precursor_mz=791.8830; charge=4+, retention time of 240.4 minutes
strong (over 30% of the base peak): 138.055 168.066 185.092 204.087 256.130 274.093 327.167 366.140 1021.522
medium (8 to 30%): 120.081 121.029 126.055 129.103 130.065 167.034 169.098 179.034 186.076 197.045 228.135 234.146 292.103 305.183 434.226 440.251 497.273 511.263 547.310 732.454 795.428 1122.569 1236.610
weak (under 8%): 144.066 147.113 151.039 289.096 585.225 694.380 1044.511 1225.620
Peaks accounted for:
- y1 +K, 147.113
- y2 +S, 234.146
- y3 +A, 305.183
- y4 +E, 434.226
- y5 +L, 547.310
- y6 +F, 694.380
- y7 +T, 795.428
- y9 +PE, 1021.522
- y9^2, 511.263
- y10 +T, 1122.569
- y11 +N, 1236.610
- b2 +(+42.01)-AA, 185.092
- b3 +A, 256.130
- b4 +A, 327.167
- b5 +L, 440.251
- b6 +G, 497.273
- y1-18, 129.103
- y19-17^2, 1044.511
- a3, 228.135
- internal PA, 169.098
- internal C(+57.02)Q, 289.096
- Imm-F, 120.081
Interpretation: (+42.01)-AAAALGSSSGSASPAVAELC(+57.02)QNTPETFLEASK
P(correct): 0.90
PTMs: acetylation on the N-terminus and carbamidomethylation on C20 | Calculated monoisotopic mass: 3163.4979 Da | Matched intensity: 49% | Observed mass: 3163.503 Da | Order not shown by the fragments: A1-A2, S7-Q21, P24-E25

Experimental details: Source species: Homo sapiens. Recorded for this sample: material: cell line; strain: PEO1. Proteins were cut into peptides with trypsin. The data were collected using HCD fragmentation.